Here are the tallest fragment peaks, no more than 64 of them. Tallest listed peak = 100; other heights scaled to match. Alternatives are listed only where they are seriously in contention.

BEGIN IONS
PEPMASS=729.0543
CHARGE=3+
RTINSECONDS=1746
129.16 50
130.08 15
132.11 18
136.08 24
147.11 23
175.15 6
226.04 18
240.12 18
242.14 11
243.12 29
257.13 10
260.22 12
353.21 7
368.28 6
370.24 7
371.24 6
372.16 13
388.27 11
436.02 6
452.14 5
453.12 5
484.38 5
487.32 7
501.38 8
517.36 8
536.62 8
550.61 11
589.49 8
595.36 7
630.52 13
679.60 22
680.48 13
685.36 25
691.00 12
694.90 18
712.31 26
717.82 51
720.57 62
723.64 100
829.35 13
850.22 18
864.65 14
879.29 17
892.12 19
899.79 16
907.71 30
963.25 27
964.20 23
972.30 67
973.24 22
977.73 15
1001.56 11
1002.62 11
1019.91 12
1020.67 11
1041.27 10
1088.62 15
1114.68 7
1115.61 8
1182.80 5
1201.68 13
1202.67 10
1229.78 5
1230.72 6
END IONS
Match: NQEDNKVKDLNQEIEKLK, confident
Modifications: none
Chemical formula: C92H157N27O34
Calculated monoisotopic mass: 2184.1386 Da
Explained intensity: 42%
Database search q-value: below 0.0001
Organism: Mus musculus
Observed mass: 2184.141 Da
Assigned peaks: y1 +K 147.11 | y2 +L 260.22 | y3 +K 388.27 | y4 +E 517.36 | y5 +I 630.52 | y8 +NQE 1001.56 | y8^2 501.38 | y9 +L 1114.68 | y10 +D 1229.78 | y11^2 +K 679.60 | y14^2 +NKV 850.22 | y15^2 +D 907.71 | y16^2 +E 972.30 | b2 +NQ 243.12 | b3 +E 372.16 | b4 +D 487.32 | b9^2 536.62 | b15^2 899.79 | b17^2 +KL 1019.91 | y1-H2O 129.16 | y2-H2O 242.14 | y3-H2O 370.24 | b2-NH3 226.04 | b6-NH3 712.31 | y16-H2O^2 or b16^2 963.25

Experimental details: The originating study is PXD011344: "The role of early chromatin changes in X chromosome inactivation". The sample was taken from Mus musculus. Sample conditions: strain: TX1072 female embryonic stem cell line or derived clone; material: embryonic stem cell nuclear extract; extract: anti-FLAG immunoprecipitation, on-bead digest. For digestion, trypsin was used. These are HCD spectra acquired on Orbitrap Fusion. MS2 resolution: low (0.5 m/z tolerance).